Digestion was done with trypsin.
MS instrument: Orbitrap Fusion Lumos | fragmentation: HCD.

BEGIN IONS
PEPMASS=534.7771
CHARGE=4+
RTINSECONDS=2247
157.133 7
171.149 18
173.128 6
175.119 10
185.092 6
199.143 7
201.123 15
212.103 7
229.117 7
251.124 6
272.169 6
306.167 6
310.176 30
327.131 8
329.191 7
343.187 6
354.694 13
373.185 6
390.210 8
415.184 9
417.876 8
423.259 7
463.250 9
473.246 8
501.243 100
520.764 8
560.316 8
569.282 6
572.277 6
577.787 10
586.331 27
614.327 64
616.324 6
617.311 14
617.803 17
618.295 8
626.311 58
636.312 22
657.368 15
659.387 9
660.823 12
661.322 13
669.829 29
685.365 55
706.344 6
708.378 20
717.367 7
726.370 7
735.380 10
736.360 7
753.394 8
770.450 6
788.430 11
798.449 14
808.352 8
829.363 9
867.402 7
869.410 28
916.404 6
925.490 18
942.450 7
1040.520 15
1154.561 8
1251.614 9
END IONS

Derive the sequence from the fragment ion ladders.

Neutral precursor mass: 2135.079 Da, from m/z 534.7771 at charge 4+.

Take water plus a proton (19.018) as the start and read the y series from the C-terminus:
y2 310.176: +291.158 = a gap consistent with K + Y
y3 423.259: +113.083 = L/I
y4 560.316: +137.057 = H
y5 659.387: +99.071 = V
y6 788.430: +129.043 = E
y7 925.490: +137.060 = H
y8 1040.520: +115.030 = perhaps D
y9 1154.561: +114.041 = N
y10 1251.614: +97.053 = P
Going from the last y ion to the whole peptide (MH+): 884.47 = a gap of unknown composition

b series (read from the N-terminus; start 1.007, a proton):
b 373.185: +372.178 = perhaps W + W
b 501.243: +128.058 = Q
b 614.327: +113.084 = L/I
b 685.365: +71.038 = A
b 798.449: +113.084 = L/I

Across the two ladders, b 798.449 to the complement of y 1251.614: 87.03 = S

These steps get as far as [372.178 Da]QLALSPN[115.030 Da]HEVHL[291.158 Da], leaving the gaps open. Read L as L or I.

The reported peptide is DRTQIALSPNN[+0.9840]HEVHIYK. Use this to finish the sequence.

The gap of 372.178 is DRT, calculated 372.176.
The gap of 115.030 is N[+0.9840], calculated 115.027.
The gap of 291.158 is YK, calculated 291.158.
Its calculated mass is 2135.076 Da, and the precursor gives 2135.079.

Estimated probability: 95%
Peak labels: 173.128 LS-CO internal, 185.092 SP internal, 201.123 LS internal, 212.103 PN internal, 229.117 EV internal, 251.124 b4++, 310.176 y2, 327.131 PNN[+0.9840] internal, 343.187 b6++, 373.185 b3, 417.876 y10+++, 423.259 y3, 463.250 y7++, 473.246 a4, 501.243 b4, 520.764 y8++, 560.316 y4, 577.787 y9++, 586.331 a5, 614.327 b5, 617.311 y10-H2O++, 617.803 y10-NH3++, 626.311 y10++, 657.368 a6, 659.387 y5, 660.823 y11-H2O++, 661.322 y11-H2O++ iso1, 669.829 y11++, 685.365 b6, 717.367 y12-H2O++, 726.370 y12++, 770.450 a7, 788.430 y6, 798.449 b7, 925.490 y7, 1040.520 y8, 1154.561 y9, 1251.614 y10